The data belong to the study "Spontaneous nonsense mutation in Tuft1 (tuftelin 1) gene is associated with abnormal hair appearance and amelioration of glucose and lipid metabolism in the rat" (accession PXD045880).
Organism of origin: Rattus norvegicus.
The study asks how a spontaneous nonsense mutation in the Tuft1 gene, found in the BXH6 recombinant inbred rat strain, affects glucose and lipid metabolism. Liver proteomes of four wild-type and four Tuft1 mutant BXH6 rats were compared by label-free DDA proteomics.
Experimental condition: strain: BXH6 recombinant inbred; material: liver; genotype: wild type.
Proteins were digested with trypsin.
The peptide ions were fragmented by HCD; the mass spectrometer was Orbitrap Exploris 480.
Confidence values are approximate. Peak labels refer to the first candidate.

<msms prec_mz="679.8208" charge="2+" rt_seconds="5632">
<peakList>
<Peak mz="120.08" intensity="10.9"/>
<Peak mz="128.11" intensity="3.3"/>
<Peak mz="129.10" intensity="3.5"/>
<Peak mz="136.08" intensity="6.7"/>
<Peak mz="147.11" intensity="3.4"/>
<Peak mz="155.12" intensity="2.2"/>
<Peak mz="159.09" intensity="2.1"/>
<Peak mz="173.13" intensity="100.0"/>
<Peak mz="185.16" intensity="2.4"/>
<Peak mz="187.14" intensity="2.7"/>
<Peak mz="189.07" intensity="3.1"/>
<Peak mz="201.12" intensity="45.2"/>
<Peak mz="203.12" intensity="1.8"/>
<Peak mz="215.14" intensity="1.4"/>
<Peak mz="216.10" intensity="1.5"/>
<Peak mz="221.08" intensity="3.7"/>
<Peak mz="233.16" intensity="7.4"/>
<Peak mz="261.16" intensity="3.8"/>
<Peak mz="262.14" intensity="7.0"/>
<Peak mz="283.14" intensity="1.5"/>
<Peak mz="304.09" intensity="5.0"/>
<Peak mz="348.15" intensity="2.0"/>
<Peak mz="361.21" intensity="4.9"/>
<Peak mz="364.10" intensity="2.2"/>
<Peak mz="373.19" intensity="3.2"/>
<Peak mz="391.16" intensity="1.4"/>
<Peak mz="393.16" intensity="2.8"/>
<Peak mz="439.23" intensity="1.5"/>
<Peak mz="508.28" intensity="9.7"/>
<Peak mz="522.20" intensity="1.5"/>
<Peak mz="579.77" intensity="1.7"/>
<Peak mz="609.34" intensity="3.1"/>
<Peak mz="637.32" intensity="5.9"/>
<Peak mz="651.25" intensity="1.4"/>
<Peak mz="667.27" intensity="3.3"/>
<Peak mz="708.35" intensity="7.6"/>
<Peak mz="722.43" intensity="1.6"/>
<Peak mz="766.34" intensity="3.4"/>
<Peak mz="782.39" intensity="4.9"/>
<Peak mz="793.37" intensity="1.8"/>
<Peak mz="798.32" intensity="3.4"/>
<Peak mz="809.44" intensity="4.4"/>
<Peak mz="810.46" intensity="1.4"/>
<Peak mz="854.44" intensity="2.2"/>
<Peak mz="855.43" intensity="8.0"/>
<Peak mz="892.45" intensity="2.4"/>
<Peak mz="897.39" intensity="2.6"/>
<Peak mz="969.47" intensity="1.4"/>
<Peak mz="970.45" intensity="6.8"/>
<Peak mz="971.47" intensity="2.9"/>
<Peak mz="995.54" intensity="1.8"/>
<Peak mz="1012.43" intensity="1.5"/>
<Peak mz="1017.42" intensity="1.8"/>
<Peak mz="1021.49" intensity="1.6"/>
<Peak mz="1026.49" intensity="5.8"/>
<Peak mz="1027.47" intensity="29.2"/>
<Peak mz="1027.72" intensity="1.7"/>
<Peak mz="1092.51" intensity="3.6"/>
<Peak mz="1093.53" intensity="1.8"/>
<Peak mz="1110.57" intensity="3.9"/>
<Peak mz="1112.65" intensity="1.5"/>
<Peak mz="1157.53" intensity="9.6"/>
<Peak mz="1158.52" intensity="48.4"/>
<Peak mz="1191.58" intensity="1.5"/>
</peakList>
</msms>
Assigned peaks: y3 +YTR (439.23), y5 +AV (609.34), y6 +I (722.43), y7 +S (809.44), y8 +W (995.54), y9 +D (1110.57), b3 +C(+45.99)VD (364.10), y9-NH3 (1093.53), a2 (221.08), Imm-Y (136.08), Imm-W (159.09)
Putative peptide: C(+45.99)VDWSIAVYTR, very likely
Monoisotopic mass: 1357.6159 Da
Precursor mass error: +8.2 ppm
Bond coverage: 6 of 10
Measured neutral mass: 1357.627 Da
Residues the ladder does not order: C1-V2, A7-V8, Y9-R11
Probably mixed in: TVMGDFAQFVDK (2+), giving y1 (147.11), b2 (201.12), y2 (262.14), y3 (361.21), y4 (508.28), y7 (854.44), y8 (969.47), y9 (1026.49), y10 (1157.53)